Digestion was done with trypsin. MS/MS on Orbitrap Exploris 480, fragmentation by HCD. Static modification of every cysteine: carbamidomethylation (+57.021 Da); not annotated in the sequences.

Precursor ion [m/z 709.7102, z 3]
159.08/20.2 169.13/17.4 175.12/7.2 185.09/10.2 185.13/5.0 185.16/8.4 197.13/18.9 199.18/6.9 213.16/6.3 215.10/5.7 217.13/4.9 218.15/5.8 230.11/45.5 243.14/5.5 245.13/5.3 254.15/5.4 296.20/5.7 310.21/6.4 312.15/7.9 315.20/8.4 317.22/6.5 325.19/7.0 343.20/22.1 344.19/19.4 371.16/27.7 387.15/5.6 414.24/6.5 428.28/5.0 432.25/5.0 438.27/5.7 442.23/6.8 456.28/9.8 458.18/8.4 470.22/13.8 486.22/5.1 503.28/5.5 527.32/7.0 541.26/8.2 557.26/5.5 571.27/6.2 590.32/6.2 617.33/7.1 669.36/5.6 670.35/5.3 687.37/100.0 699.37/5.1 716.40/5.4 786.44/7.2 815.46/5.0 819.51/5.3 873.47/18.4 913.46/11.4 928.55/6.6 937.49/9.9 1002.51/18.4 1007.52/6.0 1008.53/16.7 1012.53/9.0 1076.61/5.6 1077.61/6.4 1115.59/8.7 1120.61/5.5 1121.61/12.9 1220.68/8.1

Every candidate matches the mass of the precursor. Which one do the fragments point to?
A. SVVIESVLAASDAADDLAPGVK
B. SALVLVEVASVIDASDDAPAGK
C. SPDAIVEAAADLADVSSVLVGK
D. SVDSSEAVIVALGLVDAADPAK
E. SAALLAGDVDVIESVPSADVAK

The answer is SAALLAGDVDVIESVPSADVAK, option E. Matching the b and y ions to the spectrum gives 0 for A, 1 for B, 2 for C, 2 for D and 19 for E.

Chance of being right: 0.99
Labelled peaks:
| m/z | ion |
|---|---|
| 687.37 | y7 |
| 230.11 | b3 |
| 371.16 | int(PSAD) |
| 343.20 | b4 |
| 159.08 | b2 |
| 344.19 | y7²⁺ |
| 197.13 | int(VP) |
| 873.47 | y9 |
| 1002.51 | y10 |
| 169.13 | int(VP-CO) |
| 470.22 | int(PSADV) |
| 913.46 | b10 |
| 185.09 | int(PS) |
| 456.28 | b5 |
| 1012.53 | b11 |
| 1115.59 | y11 |
| 315.20 | a4 |
| 185.16 | int(VI-CO) |
| 541.26 | int(PSADVA) |
| 786.44 | y8 |
| 325.19 | b4-H2O |
| 527.32 | b6 |
| 317.22 | y3 |
| 414.24 | y4-H2O |
| 213.16 | int(VI) |
| 590.32 | y6 |
| 218.15 | y2 |
| 215.10 | int(DV) |
| 438.27 | b5-H2O |
| 387.15 | int(GDVD) |
| 669.36 | y7-H2O |
| 503.28 | y5 |
| 243.14 | y5-H2O²⁺ |
| 670.35 | y7-NH3 |
| 699.37 | b8 |
| 432.25 | y4 |
| 185.13 | int(AL) |
Further peaks fit a co-eluting peptide: FPMILVVGPGSTAK (2+), giving b2 245.13, y7 617.33, y8 716.40, y9 815.46, y10 928.55